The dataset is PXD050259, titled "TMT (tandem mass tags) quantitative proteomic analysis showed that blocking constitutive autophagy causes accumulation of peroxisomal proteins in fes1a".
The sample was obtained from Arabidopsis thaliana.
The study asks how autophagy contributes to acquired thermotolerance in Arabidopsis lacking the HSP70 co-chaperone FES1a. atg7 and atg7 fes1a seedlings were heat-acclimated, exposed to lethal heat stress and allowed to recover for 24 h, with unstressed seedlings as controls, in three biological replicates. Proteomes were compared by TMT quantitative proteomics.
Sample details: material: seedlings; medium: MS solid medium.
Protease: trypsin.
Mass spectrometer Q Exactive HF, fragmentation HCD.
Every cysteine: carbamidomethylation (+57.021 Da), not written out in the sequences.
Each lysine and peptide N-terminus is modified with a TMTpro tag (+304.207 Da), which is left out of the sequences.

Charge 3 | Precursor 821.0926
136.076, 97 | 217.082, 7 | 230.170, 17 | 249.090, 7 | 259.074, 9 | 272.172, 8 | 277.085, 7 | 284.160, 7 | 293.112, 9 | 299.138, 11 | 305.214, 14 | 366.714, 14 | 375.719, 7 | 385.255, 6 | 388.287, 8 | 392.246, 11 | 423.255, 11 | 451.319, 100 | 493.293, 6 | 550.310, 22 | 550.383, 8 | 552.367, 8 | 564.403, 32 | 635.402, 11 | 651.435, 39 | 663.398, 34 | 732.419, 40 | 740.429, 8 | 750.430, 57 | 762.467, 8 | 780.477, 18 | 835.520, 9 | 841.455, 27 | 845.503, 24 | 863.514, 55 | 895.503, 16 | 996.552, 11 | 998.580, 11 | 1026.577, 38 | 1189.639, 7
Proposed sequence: STGISLYYEM(ox)TDESLK (confidence 99%)
PTMs: oxidation on M10; Monoisotopic mass: 2460.2591 Da; Precursor error: -1.3 ppm; From protein: Elongation factor 2 (LOS1, Q9ASR1); Protein's organism: Arabidopsis thaliana
Peak labels: 451.319 = y1; 564.403 = y2; 651.435 = y3; 780.477 = y4; 895.503 = y5; 996.552 = y6; 392.246 = b1; 493.293 = b2; 550.310 = b3; 663.398 = b4; 750.430 = b5; 863.514 = b6; 1026.577 = b7; 1189.639 = b8; 762.467 = y4-H2O; 732.419 = b5-H2O; 845.503 = b6-H2O; 635.402 = a4; 835.520 = a6; 998.580 = a7; 217.082 = internal TD; 249.090 = internal M(ox)T; 259.074 = internal EM(ox)-H2O; 277.085 = internal EM(ox); 293.112 = internal YE; 136.076 = immonium Y; 305.214 = cleaved tag